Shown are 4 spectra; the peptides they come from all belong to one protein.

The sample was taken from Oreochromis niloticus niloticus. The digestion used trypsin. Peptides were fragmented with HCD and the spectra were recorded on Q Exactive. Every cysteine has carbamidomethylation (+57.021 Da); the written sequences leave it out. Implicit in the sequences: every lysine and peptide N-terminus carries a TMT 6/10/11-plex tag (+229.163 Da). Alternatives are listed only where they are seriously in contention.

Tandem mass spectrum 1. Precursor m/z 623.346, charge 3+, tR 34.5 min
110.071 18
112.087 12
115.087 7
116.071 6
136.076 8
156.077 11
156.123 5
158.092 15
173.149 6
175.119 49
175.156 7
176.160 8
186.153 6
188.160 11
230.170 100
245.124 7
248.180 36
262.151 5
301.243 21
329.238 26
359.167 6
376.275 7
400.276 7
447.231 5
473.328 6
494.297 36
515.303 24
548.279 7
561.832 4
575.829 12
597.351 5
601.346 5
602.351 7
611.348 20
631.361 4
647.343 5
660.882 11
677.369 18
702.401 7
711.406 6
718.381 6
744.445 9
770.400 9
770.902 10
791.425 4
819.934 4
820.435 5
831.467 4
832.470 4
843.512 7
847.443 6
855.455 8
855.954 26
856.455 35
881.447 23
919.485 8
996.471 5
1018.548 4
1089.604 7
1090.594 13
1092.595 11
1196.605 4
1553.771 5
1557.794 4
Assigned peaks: y_1 (175.119); y_2 (262.151); y_4 (447.231); y_5 (548.279); y_6 (647.343); y_7 (718.381); y_8 (881.447); y_9 (996.471); y_10^2 (677.369); y_12^2 (770.400); b_1 (329.238); b_2 (400.276); b_3 (515.303); b_5^2 (494.297); b_6^2 (575.829); b_7^2 (611.348); b_8^2 (660.882); b_9^2 (711.406); y_1-17 (158.092); y_2-17 (245.124); y_3-17 (359.167); b_9-18^2 (702.401); a_1 (301.243); Imm-R-17 (112.087); Imm-Y (136.076); tag ion (230.170); y_12^2 iso1 (770.902)
Best candidate: VADKDYAVTANSR (prob. 99%)

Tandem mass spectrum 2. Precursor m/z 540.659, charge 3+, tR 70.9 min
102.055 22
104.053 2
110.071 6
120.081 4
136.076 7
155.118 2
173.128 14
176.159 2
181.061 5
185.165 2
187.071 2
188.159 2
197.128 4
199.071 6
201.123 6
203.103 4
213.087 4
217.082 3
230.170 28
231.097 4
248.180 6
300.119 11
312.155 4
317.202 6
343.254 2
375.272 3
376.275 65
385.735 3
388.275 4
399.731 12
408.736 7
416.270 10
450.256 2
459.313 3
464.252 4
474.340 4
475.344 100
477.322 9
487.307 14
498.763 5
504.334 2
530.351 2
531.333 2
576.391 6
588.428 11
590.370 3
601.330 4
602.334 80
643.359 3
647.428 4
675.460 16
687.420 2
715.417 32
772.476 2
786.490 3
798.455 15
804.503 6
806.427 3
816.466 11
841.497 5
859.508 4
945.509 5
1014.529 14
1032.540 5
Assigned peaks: y_1 (376.275); y_2 (475.344); y_3 (588.428); y_4 (675.460); y_5 (804.503); b_1 (317.202); b_2 (416.270); b_3 (487.307); b_4 (602.334); b_5 (715.417); b_6 (816.466); b_7 (945.509); b_8 (1032.540); y_5-18 (786.490); b_6-18 (798.455); b_8-18 (1014.529); a_2 (388.275); a_3 (459.313); a_5 (687.420); internal SI-28 (173.128); internal AD (187.071); internal ES-18 (199.071); internal SI (201.123); internal TE-28 (203.103); internal TE-18 (213.087); internal ES (217.082); internal TE (231.097); Imm-E (102.055); tag ion (230.170)
Best candidate: SVADLTESIVK (prob. 99%)

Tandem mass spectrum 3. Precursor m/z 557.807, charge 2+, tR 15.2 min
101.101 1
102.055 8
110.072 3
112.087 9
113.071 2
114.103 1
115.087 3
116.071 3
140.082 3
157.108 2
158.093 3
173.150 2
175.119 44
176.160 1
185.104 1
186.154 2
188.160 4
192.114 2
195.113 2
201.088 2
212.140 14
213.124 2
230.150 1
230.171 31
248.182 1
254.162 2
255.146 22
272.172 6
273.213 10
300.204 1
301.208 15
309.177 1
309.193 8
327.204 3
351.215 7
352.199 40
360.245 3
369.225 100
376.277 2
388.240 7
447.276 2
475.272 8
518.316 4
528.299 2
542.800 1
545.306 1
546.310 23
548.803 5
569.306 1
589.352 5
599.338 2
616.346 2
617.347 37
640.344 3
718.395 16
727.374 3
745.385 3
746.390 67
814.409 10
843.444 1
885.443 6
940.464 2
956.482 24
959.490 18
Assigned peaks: y_1 (175.119); y_2 (272.172); y_3 (369.225); y_5 (569.306); y_6 (640.344); y_7 (727.374); y_8 (814.409); b_1 (301.208); b_2 (388.240); b_3 (475.272); b_4 (546.310); b_5 (617.347); b_6 (746.390); b_7 (843.444); y_1-18 (157.108); y_1-17 (158.093); y_2-18 (254.162); y_2-17 (255.146); y_3-18 (351.215); y_3-17 (352.199); b_4-18 (528.299); b_5-18 (599.338); a_1 (273.213); a_2 (360.245); a_3 (447.276); a_4 (518.316); a_5 (589.352); a_6 (718.395); precursor-18^2 (548.803); internal PP (195.113); internal AE (201.088); Imm-E (102.055); Imm-R-17 (112.087); tag ion (230.171)
Best candidate: ASSAAEPPR (prob. 99%)

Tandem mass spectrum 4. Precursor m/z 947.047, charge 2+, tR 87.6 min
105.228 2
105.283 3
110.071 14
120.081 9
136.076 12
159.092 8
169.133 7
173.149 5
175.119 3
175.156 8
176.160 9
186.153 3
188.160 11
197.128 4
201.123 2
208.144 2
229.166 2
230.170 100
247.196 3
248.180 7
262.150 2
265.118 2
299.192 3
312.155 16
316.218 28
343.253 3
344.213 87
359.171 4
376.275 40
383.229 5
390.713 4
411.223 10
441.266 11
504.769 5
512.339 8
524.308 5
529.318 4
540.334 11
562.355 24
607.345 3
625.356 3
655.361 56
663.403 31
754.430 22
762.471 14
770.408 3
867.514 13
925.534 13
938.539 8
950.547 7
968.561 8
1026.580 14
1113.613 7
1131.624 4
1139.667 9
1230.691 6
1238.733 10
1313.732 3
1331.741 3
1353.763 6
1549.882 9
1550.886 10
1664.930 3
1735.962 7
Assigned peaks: y_1 (376.275); y_2 (562.355); y_3 (663.403); y_4 (762.471); y_5 (925.534); y_6 (1026.580); y_7 (1139.667); y_8 (1238.733); y_9 (1353.763); y_11 (1549.882); b_1 (344.213); b_2 (441.266); b_3 (540.334); b_4 (655.361); b_5 (754.430); b_6 (867.514); b_7 (968.561); b_8 (1131.624); b_9 (1230.691); b_10 (1331.741); b_7-18 (950.547); b_8-18 (1113.613); b_10-18 (1313.732); a_1 (316.218); a_3 (512.339); precursor-17^2 (938.539); internal PV-28 (169.133); internal PV (197.128); internal VT (201.123); internal TY (265.118); internal PVD (312.155); internal PVDV (411.223); internal PVDVL (524.308); internal PVDVLT (625.356); Imm-Y (136.076); Imm-W (159.092); tag ion (230.170); y_11 iso1 (1550.886)
Best candidate: NPVDVLTYVTWK (prob. 99%)

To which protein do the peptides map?
L-lactate dehydrogenase (LDHB, I3JPS3).

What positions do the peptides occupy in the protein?
ASSAAEPPR (31-39), VADKDYAVTANSR (97-109), NPVDVLTYVTWK (157-168), SVADLTESIVK (274-284).

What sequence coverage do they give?
45 of 352 amino acid residues (13%).